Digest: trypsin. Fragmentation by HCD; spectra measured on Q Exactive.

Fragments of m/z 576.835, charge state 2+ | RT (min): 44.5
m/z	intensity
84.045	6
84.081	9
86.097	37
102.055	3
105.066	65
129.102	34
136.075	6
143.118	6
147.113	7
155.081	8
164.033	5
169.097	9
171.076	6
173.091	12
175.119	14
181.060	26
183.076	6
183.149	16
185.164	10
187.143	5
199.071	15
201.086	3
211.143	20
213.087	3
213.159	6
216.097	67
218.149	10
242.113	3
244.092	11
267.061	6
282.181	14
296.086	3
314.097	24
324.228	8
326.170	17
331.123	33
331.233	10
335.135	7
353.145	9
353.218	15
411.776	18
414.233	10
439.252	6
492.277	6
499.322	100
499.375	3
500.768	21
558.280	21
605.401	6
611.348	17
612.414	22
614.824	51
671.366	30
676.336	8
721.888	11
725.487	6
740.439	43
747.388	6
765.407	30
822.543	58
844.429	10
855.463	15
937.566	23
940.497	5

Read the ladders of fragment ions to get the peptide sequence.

Precursor m/z = 576.835, charge = 2+, neutral mass = 1151.655 Da.

The y ions, taken from the C-terminus, build up from water plus a proton (19.018):
y1 147.113: +128.095 = K
y2 218.149: +71.036 = A
y3 331.233: +113.084 = L/I
y5 499.322: +168.089 = tentatively A + P, order unknown
y7 725.487: +226.165 = possibly L/I + L/I
y8 822.543: +97.056 = P
y9 937.566: +115.023 = D
Last y ion to whole peptide (MH+): 215.10 = tentatively N + T, or Q + S, order unknown

b ladder from the N-terminus, baseline proton = 1.007:
b2 216.097: +215.090 = tentatively N + T, or Q + S, order unknown
b3 331.123: +115.026 = D

From these steps alone: [215.090 Da]DP[226.165 Da][168.089 Da]LAK. Read L as L or I.

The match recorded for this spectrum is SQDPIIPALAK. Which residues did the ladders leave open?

215.090: SQ, 215.091 by calculation
226.165: II, 226.168 by calculation
168.089: PA, 168.090 by calculation
Peptide mass: 1151.655 Da (calculated).

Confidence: 99%
Peak labels: immonium Q-NH3 (84.045) | immonium K-NH3 (84.081) | immonium L/I (86.097) | y1-H2O (129.102) | y1 (147.113) | b2-NH3 (199.071) | b2 (216.097) | y2 (218.149) | internal-IPA (282.181) | b3-NH3 (314.097) | internal-PII (324.228) | internal-DPI (326.170) | b3 (331.123) | y3 (331.233) | internal-PALA (353.218) | y8++ (411.776) | internal-DPII (439.252) | y5 (499.322) | internal-PIIPAL (605.401) | y7 (725.487) | y8 (822.543) | y9 (937.566)